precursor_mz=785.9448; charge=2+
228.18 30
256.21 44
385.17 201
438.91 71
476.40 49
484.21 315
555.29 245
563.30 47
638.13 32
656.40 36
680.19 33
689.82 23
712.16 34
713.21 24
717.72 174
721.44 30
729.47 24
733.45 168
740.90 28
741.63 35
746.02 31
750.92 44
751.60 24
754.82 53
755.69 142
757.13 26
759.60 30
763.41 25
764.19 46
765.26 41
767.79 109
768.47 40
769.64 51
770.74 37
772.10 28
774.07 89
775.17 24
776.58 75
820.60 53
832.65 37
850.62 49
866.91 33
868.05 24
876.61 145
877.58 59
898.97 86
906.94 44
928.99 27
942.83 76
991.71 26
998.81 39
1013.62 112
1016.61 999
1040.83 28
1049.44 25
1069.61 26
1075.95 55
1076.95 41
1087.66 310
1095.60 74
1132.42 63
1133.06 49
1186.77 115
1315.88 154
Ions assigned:
* 1016.61 = y_10
* 484.21 = b_4
* 1087.66 = y_11
* 555.29 = b_5
* 385.17 = b_3
* 733.45 = y_7
* 1315.88 = y_13
* 1186.77 = y_12
* 1095.60 = b_11
* 820.60 = b_8-H2O
* 476.40 = y_4
* 563.30 = y_5
* 256.21 = b_2
* 832.65 = y_8
* 228.18 = a_2
* 721.44 = b_7-H2O
* 1069.61 = y_11-H2O
Best hit: [+57.0215]-VVEVAPSVGLSSTLR, probability 70%
Observed mass: 1569.875 Da

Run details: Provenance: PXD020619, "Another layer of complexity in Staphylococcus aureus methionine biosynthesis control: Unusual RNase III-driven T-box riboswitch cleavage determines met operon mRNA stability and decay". The sample derives from Staphylococcus aureus subsp. aureus str. Newman. Experimental condition: strain: Newman; material: cells; medium: chemically defined medium without methionine; treatment: methionine addition after methionine deprivation; dose: 10 mM methionine; time: 60 min after methionine addition; method: Orbitrap Elite, label-free. The digest was prepared with trypsin. Fragmented by CID. Fragments were measured at unit resolution, so match them within 0.5 m/z.